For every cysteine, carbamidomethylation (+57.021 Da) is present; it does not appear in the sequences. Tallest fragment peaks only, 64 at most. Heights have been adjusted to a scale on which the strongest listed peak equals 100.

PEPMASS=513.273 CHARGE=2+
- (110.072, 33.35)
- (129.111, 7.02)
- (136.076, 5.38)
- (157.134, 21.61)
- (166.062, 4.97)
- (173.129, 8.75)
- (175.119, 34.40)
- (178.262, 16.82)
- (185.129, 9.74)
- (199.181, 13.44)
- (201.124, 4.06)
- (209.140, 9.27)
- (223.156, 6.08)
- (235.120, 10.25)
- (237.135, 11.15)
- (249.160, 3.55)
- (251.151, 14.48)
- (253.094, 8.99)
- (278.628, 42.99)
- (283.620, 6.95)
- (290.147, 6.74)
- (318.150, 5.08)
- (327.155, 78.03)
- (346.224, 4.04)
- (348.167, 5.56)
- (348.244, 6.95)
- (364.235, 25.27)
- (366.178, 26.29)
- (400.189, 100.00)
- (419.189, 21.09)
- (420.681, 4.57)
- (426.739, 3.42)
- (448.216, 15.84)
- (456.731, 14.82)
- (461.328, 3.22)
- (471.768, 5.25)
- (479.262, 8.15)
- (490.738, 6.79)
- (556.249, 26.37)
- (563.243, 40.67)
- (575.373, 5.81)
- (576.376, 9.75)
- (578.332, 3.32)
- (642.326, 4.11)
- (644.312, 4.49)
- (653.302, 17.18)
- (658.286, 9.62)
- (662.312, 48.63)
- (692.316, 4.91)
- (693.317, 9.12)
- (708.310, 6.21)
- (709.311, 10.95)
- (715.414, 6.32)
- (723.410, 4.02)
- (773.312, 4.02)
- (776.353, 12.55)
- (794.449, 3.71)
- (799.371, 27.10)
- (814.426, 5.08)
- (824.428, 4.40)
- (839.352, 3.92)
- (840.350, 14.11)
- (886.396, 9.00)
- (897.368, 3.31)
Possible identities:
  LLHVDASDR [99%]
Modifications: none; Calculated mass: 1024.5302 Da; Share of listed intensity explained: 45%; Backbone bonds with an ion: 7 of 8; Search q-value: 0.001; Protein's organism: Rhizobium etli; Termini: one end was not made by the enzyme
Annotation: [(175.119, "y1"), (290.147, "y2"), (448.216, "y4"), (563.243, "y5"), (662.312, "y6"), (799.371, "y7"), (400.189, "y7 2+"), (456.731, "y8 2+"), (364.235, "b3"), (578.332, "b5"), (346.224, "b3-H2O"), (199.181, "a2"), (209.140, "internal HV-CO"), (223.156, "internal LH-CO"), (237.135, "internal HV"), (251.151, "internal LH"), (110.072, "Imm-H")]

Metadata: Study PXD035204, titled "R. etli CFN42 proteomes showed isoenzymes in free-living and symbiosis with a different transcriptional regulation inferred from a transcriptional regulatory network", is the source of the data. Species: Rhizobium etli CFN 42. Recorded for this sample: strain: CFN42; material: free-living cells; setting: free-living culture; time: 6 h growth; medium: minimal medium with ammonium chloride and succinate. Protein digestion was performed with trypsin. For these measurements the instrument was LTQ and fragmentation was done by HCD.